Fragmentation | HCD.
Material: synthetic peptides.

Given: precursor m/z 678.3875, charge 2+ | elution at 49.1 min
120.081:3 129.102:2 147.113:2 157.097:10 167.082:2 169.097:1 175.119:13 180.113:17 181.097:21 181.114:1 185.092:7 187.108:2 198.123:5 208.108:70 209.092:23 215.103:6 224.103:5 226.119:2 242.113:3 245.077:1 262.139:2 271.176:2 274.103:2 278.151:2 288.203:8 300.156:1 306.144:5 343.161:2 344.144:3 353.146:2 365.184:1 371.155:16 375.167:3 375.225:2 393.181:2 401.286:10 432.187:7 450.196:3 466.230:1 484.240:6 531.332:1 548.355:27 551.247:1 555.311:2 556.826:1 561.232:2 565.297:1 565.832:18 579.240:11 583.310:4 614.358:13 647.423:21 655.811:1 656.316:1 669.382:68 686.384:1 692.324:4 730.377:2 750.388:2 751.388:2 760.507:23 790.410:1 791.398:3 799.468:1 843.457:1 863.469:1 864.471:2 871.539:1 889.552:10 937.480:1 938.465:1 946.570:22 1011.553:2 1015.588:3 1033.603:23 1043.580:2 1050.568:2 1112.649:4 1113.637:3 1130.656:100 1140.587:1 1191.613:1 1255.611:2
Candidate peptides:
* QPPSGELVFLIR | 99%
Molecular formula: C63H102N16O17
Monoisotopic mass: 1354.7609 Da
Error: -0.3 ppm
Intensity explained: 84%
Bonds covered: 11 of 11
Order not fixed by the main ion series: none
Fragment matches:
ion	m/z
imm(F)	120.08
int PS-28	157.10
int PS-18	167.08
y1	175.12
int PS	185.09
a2	198.12
b2-18	208.11
b2-17	209.09
int PSG-18	224.10
b2	226.12
int PSG	242.11
y2-17	271.18
int SGE	274.10
y2	288.20
int GEL	300.16
b3-17	306.14
int PSGE	371.16
b4-17	393.18
y3	401.29
b5-17	450.20
int PSGEL	484.24
y4-17	531.33
y4	548.36
y10-18(2+)	556.83
y10(2+)	565.83
b6-17	579.24
int PSGELV	583.31
y11(2+)	614.36
y5	647.42
parent-18(2+)	669.38
b7-17	692.32
y6	760.51
b8-18	790.41
b8-17	791.40
y7-18	871.54
y7	889.55
b9-18	937.48
b9-17	938.47
y8	946.57
y9-18	1015.59
y9	1033.60
b10-18	1050.57
y10-18	1112.65
y10-17	1113.64
y10	1130.66